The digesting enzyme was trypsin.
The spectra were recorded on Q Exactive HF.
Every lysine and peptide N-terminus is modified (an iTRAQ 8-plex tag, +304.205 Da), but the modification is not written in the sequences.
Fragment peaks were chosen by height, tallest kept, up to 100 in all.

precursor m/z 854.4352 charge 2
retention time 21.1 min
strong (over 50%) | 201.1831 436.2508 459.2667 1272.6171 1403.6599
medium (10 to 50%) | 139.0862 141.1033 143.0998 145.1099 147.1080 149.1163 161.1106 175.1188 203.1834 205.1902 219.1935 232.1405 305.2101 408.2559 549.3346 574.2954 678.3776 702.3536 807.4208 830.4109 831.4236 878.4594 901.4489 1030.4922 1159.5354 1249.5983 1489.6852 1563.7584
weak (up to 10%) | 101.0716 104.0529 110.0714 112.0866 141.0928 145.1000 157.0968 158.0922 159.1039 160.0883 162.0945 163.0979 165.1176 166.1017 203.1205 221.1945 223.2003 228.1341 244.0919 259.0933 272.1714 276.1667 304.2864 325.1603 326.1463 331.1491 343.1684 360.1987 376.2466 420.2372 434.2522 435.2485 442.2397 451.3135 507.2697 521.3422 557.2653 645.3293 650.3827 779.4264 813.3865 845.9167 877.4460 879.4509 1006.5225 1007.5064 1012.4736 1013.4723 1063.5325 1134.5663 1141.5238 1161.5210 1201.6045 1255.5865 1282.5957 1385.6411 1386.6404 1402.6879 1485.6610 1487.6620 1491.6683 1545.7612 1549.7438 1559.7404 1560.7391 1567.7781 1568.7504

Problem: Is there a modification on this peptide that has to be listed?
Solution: No modification to report.

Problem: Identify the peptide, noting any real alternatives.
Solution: MLEEAQGADVQGR, probability 0.99

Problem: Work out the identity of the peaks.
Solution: imm(Q) at 101.0716, imm(M) at 104.0529, imm(R-NH3) at 112.0866, y_1-NH3 at 158.0922, y_1 at 175.1188, internal VQ at 228.1341, y_2 at 232.1405, internal GAD at 244.0919, internal EE at 259.0933, tag ion at 305.2101, y_3-NH3 at 343.1684, y_3 at 360.1987, a_1 at 408.2559, b_1 at 436.2508, y_4-NH3 at 442.2397, y_4 at 459.2667, a_2 at 521.3422, b_2 at 549.3346, y_5-NH3 at 557.2653, y_5 at 574.2954, y_6 at 645.3293, a_3 at 650.3827, b_3 at 678.3776, y_7 at 702.3536, a_4 at 779.4264, b_4 at 807.4208, y_8-NH3 at 813.3865, y_8 at 830.4109, precursor-NH3²⁺ at 845.9167, b_5 at 878.4594, y_9 at 901.4489, b_6 at 1006.5225, y_10-H2O at 1012.4736, y_10-NH3 at 1013.4723, y_10 at 1030.4922, b_7 at 1063.5325, b_8 at 1134.5663, y_11-H2O at 1141.5238, y_11 at 1159.5354, b_9 at 1249.5983, y_12-NH3 at 1255.5865, y_12 at 1272.6171

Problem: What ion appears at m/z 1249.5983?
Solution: The ion at m/z 1249.5983 is b_9, corresponding to the first 9 residues (MLEEAQGAD), charge 1+.